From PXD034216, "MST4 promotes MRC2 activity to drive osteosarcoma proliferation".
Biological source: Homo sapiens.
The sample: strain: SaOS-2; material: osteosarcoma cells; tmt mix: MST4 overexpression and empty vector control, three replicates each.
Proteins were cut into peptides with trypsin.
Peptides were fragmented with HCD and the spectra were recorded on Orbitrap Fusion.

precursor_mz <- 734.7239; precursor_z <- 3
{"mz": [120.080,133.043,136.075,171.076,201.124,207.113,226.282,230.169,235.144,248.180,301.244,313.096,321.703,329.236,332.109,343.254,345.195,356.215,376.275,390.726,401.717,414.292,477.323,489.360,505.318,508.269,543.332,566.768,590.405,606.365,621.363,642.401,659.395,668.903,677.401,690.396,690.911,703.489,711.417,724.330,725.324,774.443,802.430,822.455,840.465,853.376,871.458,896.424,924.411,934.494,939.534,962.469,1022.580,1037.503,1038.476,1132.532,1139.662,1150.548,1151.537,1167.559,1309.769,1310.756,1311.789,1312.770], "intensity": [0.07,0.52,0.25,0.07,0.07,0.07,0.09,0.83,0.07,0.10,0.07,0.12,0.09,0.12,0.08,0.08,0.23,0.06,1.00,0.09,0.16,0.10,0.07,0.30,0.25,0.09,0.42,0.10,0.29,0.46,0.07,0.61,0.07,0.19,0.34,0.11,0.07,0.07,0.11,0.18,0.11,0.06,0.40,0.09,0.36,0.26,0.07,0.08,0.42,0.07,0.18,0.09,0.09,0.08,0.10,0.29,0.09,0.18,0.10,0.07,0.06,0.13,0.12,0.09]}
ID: [TMT6plex]-IAEVC[Carbamidomethyl]C[Carbamidomethyl]TSIVYATEK[TMT6plex]
Match probability: 0.80
Could also be: [TMT6plex]-LAEVC[Carbamidomethyl]C[Carbamidomethyl]TSIVYATEK[TMT6plex] (confidence 0.15)
The I/L forms fit the peaks equally well.
Fragment matches for the first candidate: 133.043 = C(cam) immonium | 136.075 = Y immonium | 201.124 = internal SI | 230.169 = cleaved tag | 343.254 = b_1+ | 376.275 = y_1+ | 414.292 = b_2+ | 505.318 = y_2+ | 543.332 = b_3+ | 606.365 = y_3+ | 642.401 = b_4+ | 659.395 = y_4-H2O+ | 677.401 = y_4+ | 802.430 = b_5+ | 822.455 = y_5-H2O+ | 840.465 = y_5+ | 939.534 = y_6+ | 962.469 = b_6+ | 1132.532 = b_8-H2O+ | 1150.548 = b_8+